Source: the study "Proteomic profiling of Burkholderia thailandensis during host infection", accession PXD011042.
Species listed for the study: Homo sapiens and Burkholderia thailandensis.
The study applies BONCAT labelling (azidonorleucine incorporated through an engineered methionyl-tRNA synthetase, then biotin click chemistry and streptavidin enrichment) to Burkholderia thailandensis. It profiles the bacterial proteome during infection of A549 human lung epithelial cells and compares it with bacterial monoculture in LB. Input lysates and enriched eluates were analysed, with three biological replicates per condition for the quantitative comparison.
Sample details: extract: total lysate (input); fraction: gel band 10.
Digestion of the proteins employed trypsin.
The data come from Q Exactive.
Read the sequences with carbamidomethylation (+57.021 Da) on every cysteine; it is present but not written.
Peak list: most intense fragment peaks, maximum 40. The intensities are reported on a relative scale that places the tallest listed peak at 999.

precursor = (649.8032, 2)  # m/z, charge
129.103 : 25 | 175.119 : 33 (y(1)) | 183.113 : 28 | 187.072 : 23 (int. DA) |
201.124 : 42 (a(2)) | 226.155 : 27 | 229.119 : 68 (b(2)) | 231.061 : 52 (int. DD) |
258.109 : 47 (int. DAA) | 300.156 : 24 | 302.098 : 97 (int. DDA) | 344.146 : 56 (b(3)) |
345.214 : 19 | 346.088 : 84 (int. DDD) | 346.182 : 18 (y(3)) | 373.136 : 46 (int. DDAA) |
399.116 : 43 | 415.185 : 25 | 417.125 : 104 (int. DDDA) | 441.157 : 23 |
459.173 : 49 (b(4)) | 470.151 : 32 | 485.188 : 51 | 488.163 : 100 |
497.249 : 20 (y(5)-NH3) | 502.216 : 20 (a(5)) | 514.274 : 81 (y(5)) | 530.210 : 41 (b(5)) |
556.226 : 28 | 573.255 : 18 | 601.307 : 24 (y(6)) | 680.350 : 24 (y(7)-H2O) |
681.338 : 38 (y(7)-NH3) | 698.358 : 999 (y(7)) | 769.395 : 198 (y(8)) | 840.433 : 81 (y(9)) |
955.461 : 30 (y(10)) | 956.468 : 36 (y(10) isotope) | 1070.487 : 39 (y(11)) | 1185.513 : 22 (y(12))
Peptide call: LDDDAAPSPAGNR - 0.99
PTMs: none; Calculated monoisotopic mass: 1297.5899 Da; Matched intensity: 84%; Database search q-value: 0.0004; From protein: Tex-like N-terminal domain protein (C7S16_0905, A0AAW9CWN4); Protein's organism: Burkholderia thailandensis; Neutral mass: 1297.592 Da